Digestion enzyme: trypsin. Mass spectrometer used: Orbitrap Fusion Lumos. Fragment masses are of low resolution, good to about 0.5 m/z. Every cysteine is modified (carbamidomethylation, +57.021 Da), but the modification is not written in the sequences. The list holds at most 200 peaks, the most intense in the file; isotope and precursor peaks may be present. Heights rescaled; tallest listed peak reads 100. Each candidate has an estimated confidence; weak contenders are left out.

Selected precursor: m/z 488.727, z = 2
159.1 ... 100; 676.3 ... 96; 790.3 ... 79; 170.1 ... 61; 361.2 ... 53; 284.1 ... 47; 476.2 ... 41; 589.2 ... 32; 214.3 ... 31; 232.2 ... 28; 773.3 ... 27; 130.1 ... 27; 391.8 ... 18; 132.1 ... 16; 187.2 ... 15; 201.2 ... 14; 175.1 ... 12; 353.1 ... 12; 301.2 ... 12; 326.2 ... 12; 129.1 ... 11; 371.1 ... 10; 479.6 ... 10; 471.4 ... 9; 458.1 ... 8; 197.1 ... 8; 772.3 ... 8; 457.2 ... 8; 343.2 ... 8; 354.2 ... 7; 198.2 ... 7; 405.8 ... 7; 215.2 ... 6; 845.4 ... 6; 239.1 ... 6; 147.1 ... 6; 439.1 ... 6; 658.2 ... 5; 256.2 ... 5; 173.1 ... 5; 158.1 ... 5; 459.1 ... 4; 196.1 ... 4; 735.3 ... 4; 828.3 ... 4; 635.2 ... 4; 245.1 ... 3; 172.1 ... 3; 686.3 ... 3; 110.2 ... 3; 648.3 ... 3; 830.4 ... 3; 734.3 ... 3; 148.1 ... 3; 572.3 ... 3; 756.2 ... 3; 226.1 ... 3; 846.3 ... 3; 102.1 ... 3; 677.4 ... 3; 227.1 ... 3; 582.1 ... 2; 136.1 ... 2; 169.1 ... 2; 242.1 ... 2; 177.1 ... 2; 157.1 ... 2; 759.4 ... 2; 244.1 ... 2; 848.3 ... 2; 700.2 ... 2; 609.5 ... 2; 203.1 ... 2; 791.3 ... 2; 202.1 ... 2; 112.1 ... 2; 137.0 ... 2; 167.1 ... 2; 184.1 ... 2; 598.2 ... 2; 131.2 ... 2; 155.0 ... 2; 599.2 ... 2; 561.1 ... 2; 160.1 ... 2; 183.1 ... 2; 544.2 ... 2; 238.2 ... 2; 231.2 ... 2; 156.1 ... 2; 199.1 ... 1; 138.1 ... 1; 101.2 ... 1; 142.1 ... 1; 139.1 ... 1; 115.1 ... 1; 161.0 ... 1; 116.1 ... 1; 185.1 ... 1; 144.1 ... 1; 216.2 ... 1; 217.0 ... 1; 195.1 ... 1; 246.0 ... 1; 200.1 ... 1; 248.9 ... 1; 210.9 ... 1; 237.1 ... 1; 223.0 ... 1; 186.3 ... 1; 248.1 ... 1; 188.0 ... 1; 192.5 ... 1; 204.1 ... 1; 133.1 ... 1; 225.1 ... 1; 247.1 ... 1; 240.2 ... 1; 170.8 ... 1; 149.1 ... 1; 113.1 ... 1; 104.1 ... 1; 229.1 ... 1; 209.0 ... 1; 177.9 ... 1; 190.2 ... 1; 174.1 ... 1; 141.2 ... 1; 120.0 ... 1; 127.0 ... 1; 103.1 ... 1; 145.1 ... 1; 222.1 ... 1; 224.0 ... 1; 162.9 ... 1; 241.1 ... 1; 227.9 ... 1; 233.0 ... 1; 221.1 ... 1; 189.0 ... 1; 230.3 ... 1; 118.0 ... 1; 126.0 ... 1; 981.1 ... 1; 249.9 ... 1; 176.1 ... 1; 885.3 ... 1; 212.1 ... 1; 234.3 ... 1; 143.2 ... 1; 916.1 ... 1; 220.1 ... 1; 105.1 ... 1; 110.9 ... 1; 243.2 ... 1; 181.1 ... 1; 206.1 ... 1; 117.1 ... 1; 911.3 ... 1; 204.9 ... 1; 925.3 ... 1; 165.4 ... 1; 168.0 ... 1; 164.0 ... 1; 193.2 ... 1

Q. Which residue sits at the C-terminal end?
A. Arginine, symbol R.

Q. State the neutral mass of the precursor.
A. Applying (m/z − 1.00728) × 2 yields 975.439 Da.

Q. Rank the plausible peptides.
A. WNSLDEGR
Match confidence: 99%

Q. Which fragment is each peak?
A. y1-H2O = 157.1; y1-NH3 = 158.1; y1 = 175.1; y2-H2O = 214.3; y2 = 232.2; b2-NH3 = 284.1; b2 = 301.2; y3-H2O = 343.2; y3 = 361.2; b3-NH3 = 371.1; y4 = 476.2; p-H2O²⁺ = 479.6; y5-NH3 = 572.3; y5 = 589.2; y6-H2O = 658.2; y6 = 676.3; y6 M+1 = 677.4; y7-H2O = 772.3; y7-NH3 = 773.3; y7 = 790.3; y7 M+1 = 791.3

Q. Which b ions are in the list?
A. b2.